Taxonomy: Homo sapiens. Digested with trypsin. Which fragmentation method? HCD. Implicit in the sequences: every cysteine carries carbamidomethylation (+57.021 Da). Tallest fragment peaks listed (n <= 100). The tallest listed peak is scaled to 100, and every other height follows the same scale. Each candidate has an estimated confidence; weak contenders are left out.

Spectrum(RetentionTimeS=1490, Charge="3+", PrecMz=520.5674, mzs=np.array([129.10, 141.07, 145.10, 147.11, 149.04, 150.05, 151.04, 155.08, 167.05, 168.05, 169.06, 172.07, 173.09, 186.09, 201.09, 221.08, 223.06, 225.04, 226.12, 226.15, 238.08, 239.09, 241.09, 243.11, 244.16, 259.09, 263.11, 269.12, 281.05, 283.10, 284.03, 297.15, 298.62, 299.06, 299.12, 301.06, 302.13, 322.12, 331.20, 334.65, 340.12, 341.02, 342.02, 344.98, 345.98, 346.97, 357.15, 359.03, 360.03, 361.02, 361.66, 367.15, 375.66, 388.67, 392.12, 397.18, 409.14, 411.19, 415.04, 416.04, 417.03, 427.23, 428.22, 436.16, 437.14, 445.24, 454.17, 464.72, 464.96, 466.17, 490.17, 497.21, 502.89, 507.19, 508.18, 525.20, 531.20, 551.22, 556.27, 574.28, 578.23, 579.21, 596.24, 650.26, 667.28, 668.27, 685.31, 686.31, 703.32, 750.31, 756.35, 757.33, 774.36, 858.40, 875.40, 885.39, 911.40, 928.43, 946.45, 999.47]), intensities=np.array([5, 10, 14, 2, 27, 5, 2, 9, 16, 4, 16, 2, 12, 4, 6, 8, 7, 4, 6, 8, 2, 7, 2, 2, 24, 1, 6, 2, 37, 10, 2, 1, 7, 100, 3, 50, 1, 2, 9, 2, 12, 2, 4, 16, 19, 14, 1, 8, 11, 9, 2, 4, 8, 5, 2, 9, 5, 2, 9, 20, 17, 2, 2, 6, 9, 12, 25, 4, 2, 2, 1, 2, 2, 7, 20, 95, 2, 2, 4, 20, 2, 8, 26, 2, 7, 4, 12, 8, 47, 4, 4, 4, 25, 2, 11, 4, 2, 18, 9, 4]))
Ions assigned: y_1 at 147.11, y_2 at 244.16, y_3 at 331.20, y_4 at 445.24, y_5 at 574.28, y_6 at 703.32, y_7 at 774.36, y_8 at 875.40, y_9 at 946.45, y_1-18 at 129.10, y_2-18 at 226.15, y_4-18 at 427.23, y_4-17 at 428.22, y_5-18 at 556.27, y_6-18 at 685.31, y_7-18 at 756.35, y_7-17 at 757.33, y_9-18 at 928.43, y_9-18^2 at 464.72, y_10-18 at 999.47, b_2-18 at 169.06, b_3-18 at 283.10, b_4-18 at 340.12, b_5-18 at 454.17, b_6-18 at 525.20, b_7-18 at 596.24, b_8-18 at 667.28, internal AT-28 at 145.10, internal AT-18 at 155.08, internal GN at 172.07, internal AT at 173.09, internal NA at 186.09, internal AE at 201.09, internal GNA at 243.11, internal EE at 259.09, internal TAE at 302.13, internal NGNA at 357.15
Rank 1: [+42.0106]-SGNGNAAATAEENSPK
Estimated confidence: firm, 99%
PTMs: acetylation on the N-terminus; Chemical formula: C61H98N20O28; Backbone bonds with an ion: 9 of 15; Protein: Porphobilinogen deaminase (HMBS, P08397); Position in protein: 2-17; Precursor neutral mass: 1558.680 Da